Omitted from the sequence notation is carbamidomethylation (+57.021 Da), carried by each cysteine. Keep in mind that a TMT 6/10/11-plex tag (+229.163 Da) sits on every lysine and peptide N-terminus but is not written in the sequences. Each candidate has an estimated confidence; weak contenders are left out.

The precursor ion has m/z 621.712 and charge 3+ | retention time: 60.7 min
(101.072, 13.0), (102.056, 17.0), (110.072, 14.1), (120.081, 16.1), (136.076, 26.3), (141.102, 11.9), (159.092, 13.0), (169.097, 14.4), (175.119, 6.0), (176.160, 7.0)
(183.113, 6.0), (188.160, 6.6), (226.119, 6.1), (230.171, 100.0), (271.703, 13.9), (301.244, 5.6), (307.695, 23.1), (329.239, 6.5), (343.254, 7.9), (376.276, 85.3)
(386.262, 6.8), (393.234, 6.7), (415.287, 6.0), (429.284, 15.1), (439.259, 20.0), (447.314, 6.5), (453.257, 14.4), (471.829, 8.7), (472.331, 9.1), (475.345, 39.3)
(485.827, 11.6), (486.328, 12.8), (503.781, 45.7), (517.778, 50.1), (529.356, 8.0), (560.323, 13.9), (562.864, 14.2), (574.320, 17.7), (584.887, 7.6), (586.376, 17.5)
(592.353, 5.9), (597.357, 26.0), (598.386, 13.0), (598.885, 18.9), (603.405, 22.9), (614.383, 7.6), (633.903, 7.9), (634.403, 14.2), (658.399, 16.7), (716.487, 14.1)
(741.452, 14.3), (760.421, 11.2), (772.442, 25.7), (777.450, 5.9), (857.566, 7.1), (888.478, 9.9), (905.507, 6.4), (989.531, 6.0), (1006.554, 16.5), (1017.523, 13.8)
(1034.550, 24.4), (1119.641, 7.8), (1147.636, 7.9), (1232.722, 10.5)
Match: LRDYQELLQVK (0.99)
Modified residues: only the fixed ones
Formula: C79[13C]8H145N19[15N]2O23
Theoretical neutral mass: 1862.1031 Da
Share of listed intensity explained: 56%
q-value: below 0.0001
Protein: Synemin (Synm, Q70IV5)
Precursor neutral mass: 1862.114 Da
Peak assignments: 376.276 -> y1, 475.345 -> y2, 603.405 -> y3, 716.487 -> y4, 415.287 -> y5++, 343.254 -> b1, 614.383 -> b3, 307.695 -> b3++, 777.450 -> b4, 905.507 -> b5, 453.257 -> b5++, 1034.550 -> b6, 517.778 -> b6++, 1147.636 -> b7, 574.320 -> b7++, 1232.722 -> y8-NH3, 597.357 -> b3-NH3, 760.421 -> b4-NH3, 888.478 -> b5-NH3, 1017.523 -> b6-NH3, 1006.554 -> a6, 1119.641 -> a7, 101.072 -> Q immonium, 102.056 -> E immonium, 136.076 -> Y immonium, 230.171 -> cleaved tag

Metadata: Sample origin: Mus musculus. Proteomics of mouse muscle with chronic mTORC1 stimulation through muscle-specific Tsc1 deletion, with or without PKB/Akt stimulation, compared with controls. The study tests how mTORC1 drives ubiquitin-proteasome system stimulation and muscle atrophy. The proteins underwent trypsin digestion. Spectra were acquired on Q Exactive HF.